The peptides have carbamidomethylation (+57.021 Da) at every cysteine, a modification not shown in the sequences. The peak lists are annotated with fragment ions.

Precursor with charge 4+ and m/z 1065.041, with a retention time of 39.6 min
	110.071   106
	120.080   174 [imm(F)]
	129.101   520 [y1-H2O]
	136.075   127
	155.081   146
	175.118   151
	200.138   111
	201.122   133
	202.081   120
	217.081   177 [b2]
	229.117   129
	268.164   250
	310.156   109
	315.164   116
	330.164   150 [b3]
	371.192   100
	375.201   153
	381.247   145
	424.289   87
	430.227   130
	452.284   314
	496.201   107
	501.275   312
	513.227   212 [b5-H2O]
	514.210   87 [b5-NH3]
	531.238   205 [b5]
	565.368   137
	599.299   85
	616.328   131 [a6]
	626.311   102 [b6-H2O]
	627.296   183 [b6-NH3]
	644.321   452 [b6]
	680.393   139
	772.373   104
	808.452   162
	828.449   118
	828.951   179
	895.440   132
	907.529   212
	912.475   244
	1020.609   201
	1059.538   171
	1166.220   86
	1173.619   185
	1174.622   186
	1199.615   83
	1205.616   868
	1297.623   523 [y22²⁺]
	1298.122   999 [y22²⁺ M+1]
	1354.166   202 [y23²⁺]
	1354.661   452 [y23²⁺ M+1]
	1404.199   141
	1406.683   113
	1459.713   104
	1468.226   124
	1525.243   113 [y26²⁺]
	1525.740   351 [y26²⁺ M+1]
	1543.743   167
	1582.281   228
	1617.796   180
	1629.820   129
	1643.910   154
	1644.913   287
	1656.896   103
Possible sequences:
  TDLSNIPGLLAIDQVLPEESQKAESQNTFEETELELKK - tentative, 60%
  none of these - tentative, 40%
Measured neutral mass: 4256.135 Da

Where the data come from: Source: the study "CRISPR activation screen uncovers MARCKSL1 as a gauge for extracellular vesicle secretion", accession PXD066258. The sample material stems from Homo sapiens. The proteins were cleaved with trypsin. Fragmented using HCD.